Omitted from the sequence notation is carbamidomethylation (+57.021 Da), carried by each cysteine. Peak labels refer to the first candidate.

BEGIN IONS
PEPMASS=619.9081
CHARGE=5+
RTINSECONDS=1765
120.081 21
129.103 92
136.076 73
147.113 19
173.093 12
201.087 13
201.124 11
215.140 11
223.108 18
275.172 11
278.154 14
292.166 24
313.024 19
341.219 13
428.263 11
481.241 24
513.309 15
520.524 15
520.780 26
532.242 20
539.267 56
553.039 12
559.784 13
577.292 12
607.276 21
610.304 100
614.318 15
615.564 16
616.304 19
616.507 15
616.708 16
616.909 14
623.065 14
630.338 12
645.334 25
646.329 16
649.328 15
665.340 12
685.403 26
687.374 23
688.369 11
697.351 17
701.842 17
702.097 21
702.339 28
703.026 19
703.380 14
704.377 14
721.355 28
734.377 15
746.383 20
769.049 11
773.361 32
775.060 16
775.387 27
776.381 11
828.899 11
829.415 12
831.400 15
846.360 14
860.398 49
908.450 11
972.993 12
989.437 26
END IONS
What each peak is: 120.081 [imm. F], 129.103 [y(1)-H2O], 136.076 [imm. Y], 147.113 [y(1)], 278.154 [y(2)], 292.166 [b(2)], 539.267 [y(4)], 607.276 [b(5)], 610.304 [y(5)], 616.304 [p-H2O^5], 616.507 [p-NH3^5], 616.708 [p-NH3^5 iso1], 616.909 [p-NH3^5 iso2], 665.340 [b(17)+++], 703.026 [b(18)+++], 773.361 [y(6)], 775.060 [b(20)+++], 829.415 [b(21)+++], 860.398 [y(7)], 908.450 [y(16)-NH3++], 989.437 [y(8)]
Assignment: YKAEDEKQRDKVSSKNSLESYAFNMK
Estimated confidence: 90%
Also possible: none
Molecular formula: C133H211N37O46S; Share of listed intensity explained: 48%; Protein: Heat shock cognate 71 kDa protein (HSPA8, P11142); Species: Homo sapiens; Observed mass: 3094.504 Da; Residues the ladder does not order: Y1-K2, A3-D5, E6-S17, F23-N24

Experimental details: Sample origin: Homo sapiens. Enzyme used for proteolysis: trypsin. Peptide fragmentation: HCD.